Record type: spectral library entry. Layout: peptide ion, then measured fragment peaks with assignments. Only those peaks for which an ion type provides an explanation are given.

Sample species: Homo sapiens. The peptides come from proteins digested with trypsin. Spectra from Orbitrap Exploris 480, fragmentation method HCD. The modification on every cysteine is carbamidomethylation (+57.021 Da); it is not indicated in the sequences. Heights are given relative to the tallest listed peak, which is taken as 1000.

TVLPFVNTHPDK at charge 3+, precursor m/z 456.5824
mz=110.071; rel=64; label=imm. H
mz=120.081; rel=333; label=imm. F
mz=129.102; rel=125; label=y1-H2O
mz=130.086; rel=54; label=y1-NH3
mz=147.113; rel=120; label=y1
mz=173.129; rel=1000; label=a2
mz=183.113; rel=36; label=b2-H2O
mz=183.149; rel=66; label=internal LP-CO
mz=201.123; rel=580; label=b2
mz=211.144; rel=57; label=internal LP
mz=217.133; rel=246; label=internal PF-CO
mz=245.129; rel=245; label=internal PF
mz=262.140; rel=49; label=y2
mz=352.182; rel=111; label=y9(3+)
mz=359.192; rel=218; label=y3
mz=405.709; rel=68; label=y7(2+)
mz=452.225; rel=48; label=internal VNTH
mz=479.243; rel=56; label=y8(2+)
mz=518.766; rel=36; label=y9-H2O(2+)
mz=519.257; rel=35; label=y9-NH3(2+)
mz=527.770; rel=647; label=y9(2+)
mz=584.311; rel=185; label=y10(2+)
mz=597.299; rel=32; label=y5
mz=696.348; rel=66; label=internal PFVNTH
mz=711.341; rel=118; label=y6
mz=792.400; rel=35; label=y7-H2O
mz=810.410; rel=231; label=y7
mz=957.478; rel=244; label=y8
Match probability: 99%